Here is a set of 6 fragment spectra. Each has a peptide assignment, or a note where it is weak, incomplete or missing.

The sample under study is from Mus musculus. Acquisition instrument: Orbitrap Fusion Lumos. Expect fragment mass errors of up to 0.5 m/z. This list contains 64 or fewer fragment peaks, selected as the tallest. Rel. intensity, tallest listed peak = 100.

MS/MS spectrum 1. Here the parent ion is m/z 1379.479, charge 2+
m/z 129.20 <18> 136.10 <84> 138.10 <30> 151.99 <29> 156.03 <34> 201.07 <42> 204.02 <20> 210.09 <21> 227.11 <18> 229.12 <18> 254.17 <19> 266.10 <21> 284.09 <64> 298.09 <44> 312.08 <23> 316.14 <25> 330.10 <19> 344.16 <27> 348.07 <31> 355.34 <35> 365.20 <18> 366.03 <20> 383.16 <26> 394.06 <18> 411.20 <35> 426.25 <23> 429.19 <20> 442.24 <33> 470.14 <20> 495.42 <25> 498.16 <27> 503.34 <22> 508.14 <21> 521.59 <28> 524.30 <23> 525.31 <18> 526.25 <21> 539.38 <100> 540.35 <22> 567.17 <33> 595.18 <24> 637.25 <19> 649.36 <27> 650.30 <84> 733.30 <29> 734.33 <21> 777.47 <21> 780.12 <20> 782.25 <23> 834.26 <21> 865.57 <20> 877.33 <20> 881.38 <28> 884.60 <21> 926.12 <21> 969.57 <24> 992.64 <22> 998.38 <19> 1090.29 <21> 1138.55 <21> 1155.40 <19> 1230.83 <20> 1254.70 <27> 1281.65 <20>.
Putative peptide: EADIDS[Phospho]S[Phospho]DES[Phospho]DVEEDVDQPSAHK picked at isotope +1, 0.99
PTMs: phosphorylation on S6, phosphorylation on S7 and phosphorylation on S10; Taxon: Mus musculus; Neutral mass: 2756.943 Da (M+1 peak)
Fragment matches: 129.20 [y_1-H2O] | 201.07 [b_2] | 266.10 [y_2-H2O] | 284.09 [y_2] | 298.09 [b_3-H2O] | 316.14 [b_3] | 355.34 [y_3] | 411.20 [b_4-H2O] | 429.19 [b_4] | 442.24 [y_4] | 526.25 [b_5-H2O] | 539.38 [y_5] | 540.35 [y_5 13C] | 649.36 [y_6-H2O] | 650.30 [y_6-NH3] | 780.12 [b_7-H3PO4] | 782.25 [y_7] | 881.38 [y_8] | 1254.70 [y_11]

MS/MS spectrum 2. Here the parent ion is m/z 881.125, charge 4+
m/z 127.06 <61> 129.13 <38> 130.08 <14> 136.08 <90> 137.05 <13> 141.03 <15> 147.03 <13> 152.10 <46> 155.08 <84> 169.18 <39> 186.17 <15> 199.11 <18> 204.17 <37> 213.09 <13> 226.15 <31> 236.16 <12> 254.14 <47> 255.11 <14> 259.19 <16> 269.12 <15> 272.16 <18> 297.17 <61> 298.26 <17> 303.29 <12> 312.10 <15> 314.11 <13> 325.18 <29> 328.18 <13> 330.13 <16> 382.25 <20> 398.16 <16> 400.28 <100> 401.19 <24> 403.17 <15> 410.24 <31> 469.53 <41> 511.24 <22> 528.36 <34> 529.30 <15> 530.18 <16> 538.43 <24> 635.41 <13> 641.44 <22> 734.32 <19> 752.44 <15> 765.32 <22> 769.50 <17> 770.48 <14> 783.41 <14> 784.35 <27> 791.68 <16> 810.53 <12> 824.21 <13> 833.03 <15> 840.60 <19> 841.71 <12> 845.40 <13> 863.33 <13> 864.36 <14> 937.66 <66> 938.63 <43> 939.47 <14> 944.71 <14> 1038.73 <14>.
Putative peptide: not identified
Neutral mass: 3520.471 Da

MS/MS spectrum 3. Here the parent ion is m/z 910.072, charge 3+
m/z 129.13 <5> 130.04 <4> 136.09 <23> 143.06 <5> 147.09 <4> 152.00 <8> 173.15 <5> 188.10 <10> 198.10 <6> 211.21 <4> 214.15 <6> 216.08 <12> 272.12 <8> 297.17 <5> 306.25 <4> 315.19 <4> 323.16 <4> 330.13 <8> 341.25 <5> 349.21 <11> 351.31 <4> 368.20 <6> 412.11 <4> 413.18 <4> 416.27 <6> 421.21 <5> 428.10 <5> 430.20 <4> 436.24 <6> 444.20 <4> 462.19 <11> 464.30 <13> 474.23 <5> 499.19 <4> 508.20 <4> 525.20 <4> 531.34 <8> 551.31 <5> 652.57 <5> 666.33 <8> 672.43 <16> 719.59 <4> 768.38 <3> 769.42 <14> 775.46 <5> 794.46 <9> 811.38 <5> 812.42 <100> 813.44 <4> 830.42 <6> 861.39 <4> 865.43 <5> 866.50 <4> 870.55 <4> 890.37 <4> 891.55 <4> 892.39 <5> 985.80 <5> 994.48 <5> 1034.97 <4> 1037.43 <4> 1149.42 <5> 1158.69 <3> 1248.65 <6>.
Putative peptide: unassigned
Neutral mass: 2727.194 Da

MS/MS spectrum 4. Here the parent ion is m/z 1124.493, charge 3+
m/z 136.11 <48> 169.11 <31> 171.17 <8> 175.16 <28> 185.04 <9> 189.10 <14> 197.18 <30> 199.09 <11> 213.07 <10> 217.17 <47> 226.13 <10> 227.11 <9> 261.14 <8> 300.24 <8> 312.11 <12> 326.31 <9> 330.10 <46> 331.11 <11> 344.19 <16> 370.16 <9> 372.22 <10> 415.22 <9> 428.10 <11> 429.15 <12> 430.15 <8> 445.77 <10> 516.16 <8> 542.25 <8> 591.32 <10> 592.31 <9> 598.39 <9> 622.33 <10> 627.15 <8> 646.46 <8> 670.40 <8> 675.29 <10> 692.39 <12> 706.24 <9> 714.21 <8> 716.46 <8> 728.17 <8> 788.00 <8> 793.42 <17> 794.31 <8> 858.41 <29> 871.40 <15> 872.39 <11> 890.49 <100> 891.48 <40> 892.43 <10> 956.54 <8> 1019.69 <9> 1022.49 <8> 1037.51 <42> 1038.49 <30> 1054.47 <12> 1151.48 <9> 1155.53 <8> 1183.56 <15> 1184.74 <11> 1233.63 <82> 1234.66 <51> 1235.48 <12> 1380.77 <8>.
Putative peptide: SELVSEGRPVETDS[Phospho]ES[Phospho]EFPVFPTTLTSDR, 0.45; or SELVSEGRPVET[Phospho]DS[Phospho]ESEFPVFPTTLTSDR, 0.30; or SELVSEGRPVET[Phospho]DSES[Phospho]EFPVFPTTLTSDR, 0.25
Taxon: Mus musculus; Neutral mass: 3370.457 Da
Fragment matches (first sequence): 175.16 [y_1] | 189.10 [a_2 or y_3^2] | 199.09 [b_2-H2O] | 217.17 [b_2] | 312.11 [b_3-H2O] | 330.10 [b_3] | 429.15 [b_4] | 445.77 [y_8^2] | 516.16 [b_5] | 591.32 [y_5] | 627.15 [b_6-H2O] | 675.29 [y_6-NH3] | 692.39 [y_6] | 793.42 [y_7] | 794.31 [y_7 13C] | 858.41 [b_8] | 890.49 [y_8] | 891.48 [y_8 13C] | 1037.51 [y_9] | 1038.49 [y_9 13C] | 1054.47 [b_10] | 1155.53 [a_11] | 1183.56 [b_11] | 1184.74 [b_11 13C] | 1233.63 [y_11] | 1234.66 [y_11 13C] | 1380.77 [y_12]

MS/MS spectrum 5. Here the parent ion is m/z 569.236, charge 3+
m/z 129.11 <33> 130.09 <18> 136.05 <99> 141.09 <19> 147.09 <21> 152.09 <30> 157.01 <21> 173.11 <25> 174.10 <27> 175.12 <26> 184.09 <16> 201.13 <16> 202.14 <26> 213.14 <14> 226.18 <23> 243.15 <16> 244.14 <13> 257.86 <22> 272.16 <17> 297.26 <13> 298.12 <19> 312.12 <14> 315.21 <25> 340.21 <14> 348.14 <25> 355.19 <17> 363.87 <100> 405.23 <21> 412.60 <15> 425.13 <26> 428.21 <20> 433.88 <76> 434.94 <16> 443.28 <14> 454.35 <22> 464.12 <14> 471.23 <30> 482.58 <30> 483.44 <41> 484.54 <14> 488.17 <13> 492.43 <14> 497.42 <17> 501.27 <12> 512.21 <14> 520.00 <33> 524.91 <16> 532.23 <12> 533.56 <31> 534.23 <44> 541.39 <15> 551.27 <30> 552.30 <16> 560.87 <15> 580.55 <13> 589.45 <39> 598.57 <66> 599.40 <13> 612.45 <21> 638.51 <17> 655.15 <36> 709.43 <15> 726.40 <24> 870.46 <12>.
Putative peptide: NSLETVGT[Phospho]PDS[Phospho]GRGR, 0.90
PTMs: phosphorylation on T8 and phosphorylation on S11; Taxon: Mus musculus; Neutral mass: 1704.686 Da
Fragment matches: 174.10 [a_2] | 184.09 [b_2-H2O] | 202.14 [b_2] | 297.26 [b_3-H2O] | 315.21 [b_3] | 363.87 [y_7-H3PO4^2] | 612.45 [y_5] | 726.40 [y_7-H3PO4]

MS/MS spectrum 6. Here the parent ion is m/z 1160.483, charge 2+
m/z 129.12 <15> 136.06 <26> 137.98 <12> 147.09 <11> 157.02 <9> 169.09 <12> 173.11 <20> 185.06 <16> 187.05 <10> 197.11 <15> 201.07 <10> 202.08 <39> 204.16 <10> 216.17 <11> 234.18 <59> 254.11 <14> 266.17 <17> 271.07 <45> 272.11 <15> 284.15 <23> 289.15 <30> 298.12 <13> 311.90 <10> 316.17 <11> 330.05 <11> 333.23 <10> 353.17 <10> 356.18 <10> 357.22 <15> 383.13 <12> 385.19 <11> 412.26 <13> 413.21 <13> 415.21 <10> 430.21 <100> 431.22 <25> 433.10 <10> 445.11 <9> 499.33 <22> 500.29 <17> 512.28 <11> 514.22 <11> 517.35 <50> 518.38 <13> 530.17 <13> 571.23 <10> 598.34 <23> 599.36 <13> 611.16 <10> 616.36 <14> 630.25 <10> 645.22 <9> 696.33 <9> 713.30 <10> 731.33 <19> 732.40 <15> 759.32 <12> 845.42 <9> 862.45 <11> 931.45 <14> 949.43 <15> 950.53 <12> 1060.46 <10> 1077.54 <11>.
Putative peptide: SNSLDDST[Phospho]EDVQSMDVSPVSK, 0.50; or SNSLDDS[Phospho]TEDVQSMDVSPVSK, 0.45
Taxon: Mus musculus; Neutral mass: 2318.951 Da
Fragment matches (first sequence): 129.12 [y_1-H2O] | 147.09 [y_1] | 185.06 [b_2-NH3] | 202.08 [b_2] | 216.17 [y_2-H2O] | 234.18 [y_2] | 271.07 [b_3-H2O] | 289.15 [b_3] | 316.17 [y_3-NH3] | 333.23 [y_3] | 385.19 [b_4-NH3] | 412.26 [y_4-H2O] | 413.21 [y_4-NH3] | 430.21 [y_4] | 431.22 [y_4 13C] | 499.33 [y_5-H2O or b_5-H2O] | 517.35 [y_5] | 518.38 [y_5 13C] | 598.34 [y_6-H2O] | 616.36 [y_6] | 731.33 [y_7] | 845.42 [y_8-NH3] | 862.45 [y_8] | 931.45 [b_9-H3PO4 or y_9-H2O] | 949.43 [y_9] | 1077.54 [y_10]